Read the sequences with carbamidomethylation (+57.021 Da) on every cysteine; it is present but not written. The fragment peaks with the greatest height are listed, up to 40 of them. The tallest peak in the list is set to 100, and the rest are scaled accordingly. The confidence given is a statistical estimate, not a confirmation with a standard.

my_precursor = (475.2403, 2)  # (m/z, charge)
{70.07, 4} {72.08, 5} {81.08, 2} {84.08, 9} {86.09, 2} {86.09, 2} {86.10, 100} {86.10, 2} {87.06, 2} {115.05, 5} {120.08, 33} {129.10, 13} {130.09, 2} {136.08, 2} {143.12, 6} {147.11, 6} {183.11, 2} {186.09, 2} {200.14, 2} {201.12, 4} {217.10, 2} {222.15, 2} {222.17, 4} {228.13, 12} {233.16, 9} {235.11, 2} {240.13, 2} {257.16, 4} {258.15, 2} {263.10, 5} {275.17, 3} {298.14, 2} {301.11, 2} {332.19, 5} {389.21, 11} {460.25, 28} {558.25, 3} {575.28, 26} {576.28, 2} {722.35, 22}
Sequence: GGLFDAGGQK
Conf.: 99%
PTMs: none
Elemental formula: C41H64N12O14
Matched intensity: 85%
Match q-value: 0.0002
Source protein: N-acetyltransferase domain-containing protein (SMACR_01258, A0A8S8ZUM6)
Protein's organism: Sordaria macrospora
Precursor neutral mass: 948.466 Da
Peak identities:
{70.07, 4} [n/a] {72.08, 5} [n/a] {81.08, 2} [n/a] {84.08, 9} [K-NH3 immonium] {86.09, 2} [n/a] {86.09, 2} [n/a] {86.10, 100} [L/I immonium] {86.10, 2} [n/a] {87.06, 2} [a2] {115.05, 5} [b2] {120.08, 33} [F immonium] {129.10, 13} [y1-H2O] {130.09, 2} [y1-NH3] {136.08, 2} [n/a] {143.12, 6} [n/a] {147.11, 6} [y1] {183.11, 2} [n/a] {186.09, 2} [internal GQ] {200.14, 2} [a3] {201.12, 4} [n/a] {217.10, 2} [n/a] {222.15, 2} [n/a] {222.17, 4} [n/a] {228.13, 12} [b3] {233.16, 9} [n/a] {235.11, 2} [internal FD-CO] {240.13, 2} [n/a] {257.16, 4} [y2-H2O] {258.15, 2} [y2-NH3] {263.10, 5} [internal FD] {275.17, 3} [y2] {298.14, 2} [n/a] {301.11, 2} [internal DAGG] {332.19, 5} [y3] {389.21, 11} [y4] {460.25, 28} [y5] {558.25, 3} [y6-NH3] {575.28, 26} [y6] {576.28, 2} [n/a] {722.35, 22} [y7]

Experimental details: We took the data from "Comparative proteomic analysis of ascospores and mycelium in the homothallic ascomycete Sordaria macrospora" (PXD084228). Source organism: Sordaria macrospora. The protease used was trypsin. Data were collected with HCD fragmentation on Q Exactive HF.